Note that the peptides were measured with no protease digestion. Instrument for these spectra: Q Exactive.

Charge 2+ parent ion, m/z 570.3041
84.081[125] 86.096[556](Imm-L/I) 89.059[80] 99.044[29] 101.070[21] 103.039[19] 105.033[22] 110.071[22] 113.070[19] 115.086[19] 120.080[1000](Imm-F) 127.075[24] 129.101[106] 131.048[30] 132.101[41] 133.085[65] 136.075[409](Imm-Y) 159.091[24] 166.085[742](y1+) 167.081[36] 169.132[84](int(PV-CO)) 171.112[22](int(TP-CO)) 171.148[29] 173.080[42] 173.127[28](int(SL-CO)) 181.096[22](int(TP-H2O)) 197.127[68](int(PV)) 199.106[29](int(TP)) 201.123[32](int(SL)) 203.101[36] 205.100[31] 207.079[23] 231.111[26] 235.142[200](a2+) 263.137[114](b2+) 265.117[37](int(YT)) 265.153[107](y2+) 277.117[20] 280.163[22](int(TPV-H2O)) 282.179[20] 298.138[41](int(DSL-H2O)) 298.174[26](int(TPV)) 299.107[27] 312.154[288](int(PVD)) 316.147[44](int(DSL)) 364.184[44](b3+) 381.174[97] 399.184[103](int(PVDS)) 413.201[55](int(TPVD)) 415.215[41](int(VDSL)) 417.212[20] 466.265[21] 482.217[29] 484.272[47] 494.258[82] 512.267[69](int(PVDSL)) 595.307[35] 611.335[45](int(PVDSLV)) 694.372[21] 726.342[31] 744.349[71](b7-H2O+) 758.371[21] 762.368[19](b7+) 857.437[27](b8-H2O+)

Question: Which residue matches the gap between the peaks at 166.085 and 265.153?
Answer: The distance between the peaks is 99.068, which fits the residue mass of valine (V), 99.068.

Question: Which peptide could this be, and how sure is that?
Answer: VYTPVDSLVF (0.98)

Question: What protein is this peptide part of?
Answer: Lysine-specific demethylase 2B (KDM2B, Q8NHM5), residues 316 to 325.

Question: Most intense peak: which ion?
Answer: That's Imm-F at m/z 120.080, in other words the immonium ion of phenylalanine.